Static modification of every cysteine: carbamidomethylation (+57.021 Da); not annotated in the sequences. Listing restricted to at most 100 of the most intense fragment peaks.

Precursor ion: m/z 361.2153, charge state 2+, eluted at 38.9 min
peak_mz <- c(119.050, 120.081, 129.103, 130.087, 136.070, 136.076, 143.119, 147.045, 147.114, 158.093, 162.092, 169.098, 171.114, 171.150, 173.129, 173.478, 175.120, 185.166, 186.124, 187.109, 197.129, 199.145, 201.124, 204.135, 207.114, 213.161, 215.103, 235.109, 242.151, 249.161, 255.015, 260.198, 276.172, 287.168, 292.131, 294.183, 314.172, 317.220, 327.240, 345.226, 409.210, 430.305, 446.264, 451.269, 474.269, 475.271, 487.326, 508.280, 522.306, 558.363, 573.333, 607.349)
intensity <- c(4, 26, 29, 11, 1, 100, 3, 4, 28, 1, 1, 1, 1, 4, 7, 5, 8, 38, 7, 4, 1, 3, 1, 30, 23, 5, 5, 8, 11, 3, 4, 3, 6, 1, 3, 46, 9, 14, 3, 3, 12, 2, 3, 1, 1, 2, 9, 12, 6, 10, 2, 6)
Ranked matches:
* YAGLIGK [0.99]
Mods: none; Elemental formula: C34H56N8O9; Share of listed intensity explained: 55%; Backbone bonds with an ion: 6 of 6; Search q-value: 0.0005; From protein: Valine--tRNA ligase (valS, Q72E47); Species: Nitratidesulfovibrio vulgaris; Precursor neutral mass: 720.416 Da; Residues the ladder does not order: none
Peak annotations: y1 (147.114), y2 (204.135), y3 (317.220), y4 (430.305), y5 (487.326), y6 (558.363), b2 (235.109), b3 (292.131), y1-H2O (129.103), y1-NH3 (130.087), y2-H2O (186.124), y2-NH3 (187.109), a2 (207.114), GL-CO internal (143.119), GL internal (171.114), AGL internal (242.151), imm Y (136.076)

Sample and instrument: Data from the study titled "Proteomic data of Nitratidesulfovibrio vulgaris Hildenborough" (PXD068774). The sample under study is from Nitratidesulfovibrio vulgaris str. Hildenborough. Conditions of this sample: strain: Hildenborough DSM 644; material: whole cell pellet; treatment: no sulfamethoxazole; dose: 0 µM; medium: hydrogen, acetate, sulfate; time: day 31, late stationary phase; extract: tryptic digest of crude extract. Cleavage enzyme: trypsin. Precursors were fragmented using HCD; instrument: Orbitrap Fusion.